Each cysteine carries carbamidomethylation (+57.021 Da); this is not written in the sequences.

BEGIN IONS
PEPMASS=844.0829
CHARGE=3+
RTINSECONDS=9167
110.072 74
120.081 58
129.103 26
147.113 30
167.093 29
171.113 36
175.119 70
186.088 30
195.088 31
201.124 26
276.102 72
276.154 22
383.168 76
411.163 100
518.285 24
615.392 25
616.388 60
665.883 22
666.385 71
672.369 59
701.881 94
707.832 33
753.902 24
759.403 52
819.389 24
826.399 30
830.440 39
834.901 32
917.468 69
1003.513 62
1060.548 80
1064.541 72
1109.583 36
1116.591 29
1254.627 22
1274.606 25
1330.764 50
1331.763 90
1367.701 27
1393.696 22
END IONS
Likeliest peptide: TDGHPVMAAGSPVGHIALWDLEEK
How sure: highly likely, 90%
Molecular formula: C112H172N30O35S
Calculated monoisotopic mass: 2529.2322 Da
Share of listed intensity explained: 33%
Fragment ions: y1 = 147.113 | y2 = 276.154 | y4 = 518.285 | y6 = 819.389 | y8 = 1003.513 | y9 = 1116.591 | y13(2+) = 753.902 | y20(2+) = 1060.548 | b4 = 411.163 | b15(2+) = 707.832 | y1-18 = 129.103 | a4 = 383.168 | imm H = 110.072

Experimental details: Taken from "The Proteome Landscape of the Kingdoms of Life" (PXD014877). Conditions of this sample: organism: Gallus gallus; fraction: high-pH fraction 7. The digest was prepared with trypsin. Fragmentation: HCD; instrument: Q Exactive.